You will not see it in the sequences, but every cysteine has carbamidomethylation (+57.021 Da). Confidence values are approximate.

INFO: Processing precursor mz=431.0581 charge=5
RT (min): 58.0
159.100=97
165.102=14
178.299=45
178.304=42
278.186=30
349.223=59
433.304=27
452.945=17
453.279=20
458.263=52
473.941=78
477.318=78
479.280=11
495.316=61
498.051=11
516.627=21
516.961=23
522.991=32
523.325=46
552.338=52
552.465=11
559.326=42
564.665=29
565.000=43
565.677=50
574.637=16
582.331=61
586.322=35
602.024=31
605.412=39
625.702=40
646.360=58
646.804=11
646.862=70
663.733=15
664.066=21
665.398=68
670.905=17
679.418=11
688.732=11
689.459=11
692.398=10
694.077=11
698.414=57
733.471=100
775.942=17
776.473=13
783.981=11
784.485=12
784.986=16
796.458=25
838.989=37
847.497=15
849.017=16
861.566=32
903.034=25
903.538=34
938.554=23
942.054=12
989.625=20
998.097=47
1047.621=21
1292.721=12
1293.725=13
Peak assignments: z1 at 159.100, z3 at 458.263, z4 at 586.322, z6 at 796.458, z9++ at 582.331, z10++ at 646.360, z11+++ at 473.941, z12+++ at 516.627, z13+++ at 559.326, z14+++ at 602.024, z15+++ at 625.702, c1 at 165.102, c2 at 278.186, c3 at 349.223, c4 at 477.318, c5 at 605.412, c6 at 733.471, c7 at 861.566, c8 at 989.625, c8++ at 495.316, c9++ at 552.338, c11+++ at 452.945, c13++ at 783.981, c13+++ at 522.991, c14+++ at 565.677, c16+++ at 665.398, z10+H at 1292.721, c11+++ isotope at 453.279, z12+++ isotope at 516.961, c13+++ isotope at 523.325, z10++ isotope at 646.862, c13++ isotope at 784.485, c13++ 2nd isotope at 784.986, z10+H isotope at 1293.725
Suggested sequence: FLAKKQKQNRPIPQWIR (confidence 99%)
PTMs: none; Formula: C100H163N31O22; Calculated mass: 2150.2589 Da; Precursor mass error: -2.2 ppm; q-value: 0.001; Neutral mass: 2150.254 Da; Residues the ladder does not order: R10-P11, I12-P13, W15-I16

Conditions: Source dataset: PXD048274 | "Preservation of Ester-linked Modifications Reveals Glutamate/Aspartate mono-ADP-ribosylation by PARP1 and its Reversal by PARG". The biological material was derived from Homo sapiens. Experimental condition: strain: U2OS; material: cells; genotype: HPF1 knockout; treatment: hydrogen peroxide; dose: 2 mM; time: 10 min; extract: whole cell lysate, mono-ADP-ribose peptide enrichment. Proteins were digested with trypsin. Which instrument and fragmentation? Orbitrap Fusion Lumos and ETD.